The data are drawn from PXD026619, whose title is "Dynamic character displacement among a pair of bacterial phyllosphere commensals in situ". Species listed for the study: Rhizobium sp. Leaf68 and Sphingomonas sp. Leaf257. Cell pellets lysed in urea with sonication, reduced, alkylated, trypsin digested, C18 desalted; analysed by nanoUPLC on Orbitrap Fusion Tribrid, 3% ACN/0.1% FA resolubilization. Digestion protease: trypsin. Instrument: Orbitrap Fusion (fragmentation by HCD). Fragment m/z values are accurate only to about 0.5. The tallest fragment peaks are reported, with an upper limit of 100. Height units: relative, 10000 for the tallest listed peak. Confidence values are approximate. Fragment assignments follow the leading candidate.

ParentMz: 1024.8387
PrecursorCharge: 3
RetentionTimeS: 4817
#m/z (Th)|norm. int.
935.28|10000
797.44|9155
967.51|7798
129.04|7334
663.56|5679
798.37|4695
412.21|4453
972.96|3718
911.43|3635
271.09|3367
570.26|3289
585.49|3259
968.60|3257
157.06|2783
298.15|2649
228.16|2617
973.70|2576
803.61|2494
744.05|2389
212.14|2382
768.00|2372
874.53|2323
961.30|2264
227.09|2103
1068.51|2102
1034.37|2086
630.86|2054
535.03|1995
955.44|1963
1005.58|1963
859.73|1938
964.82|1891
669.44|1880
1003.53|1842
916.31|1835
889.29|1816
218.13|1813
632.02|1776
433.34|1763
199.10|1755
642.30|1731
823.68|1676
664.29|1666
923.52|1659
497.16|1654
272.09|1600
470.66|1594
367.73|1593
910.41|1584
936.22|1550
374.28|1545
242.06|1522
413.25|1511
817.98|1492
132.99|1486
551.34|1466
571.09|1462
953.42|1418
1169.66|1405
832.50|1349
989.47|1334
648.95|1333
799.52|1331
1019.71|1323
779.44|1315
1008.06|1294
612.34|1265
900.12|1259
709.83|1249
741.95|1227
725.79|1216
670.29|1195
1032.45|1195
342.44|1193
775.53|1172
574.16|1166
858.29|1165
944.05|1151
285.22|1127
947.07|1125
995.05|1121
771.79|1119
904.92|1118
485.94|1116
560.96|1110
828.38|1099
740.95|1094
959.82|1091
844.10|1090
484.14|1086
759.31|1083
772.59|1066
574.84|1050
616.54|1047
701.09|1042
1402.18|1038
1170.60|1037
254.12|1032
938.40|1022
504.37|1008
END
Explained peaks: y_2 at 218.13, y_4 at 433.34, y_5 at 570.26, y_6 at 669.44, y_8 at 797.44, y_9 at 910.41, y_10 at 967.51, y_11 at 1068.51, y_12 at 1169.66, y_12++ at 585.49, y_14++ at 663.56, y_16++ at 771.79, y_17++ at 828.38, y_27++ at 1402.18, y_28+++ at 972.96, b_1 at 157.06, b_2 at 271.09, b_4 at 497.16, b_15++ at 874.53, b_2-NH3 at 254.12, b_6-H2O at 664.29, a_1 or y_1-H2O at 129.04, b_7 or y_8-H2O at 779.44, y_5 isotope at 571.09, y_8 isotope at 798.37, y_10 isotope at 968.60, y_12 isotope at 1170.60
Suggested sequence: (+43.01)-INPEANPEHVC(+57.02)LLGC(+57.02)GVTTGIGAVHNTAK (0.90)
Formula: C129H210N40O43S2
Precursor mass error: +0.8 ppm
Share of listed intensity explained: 39%
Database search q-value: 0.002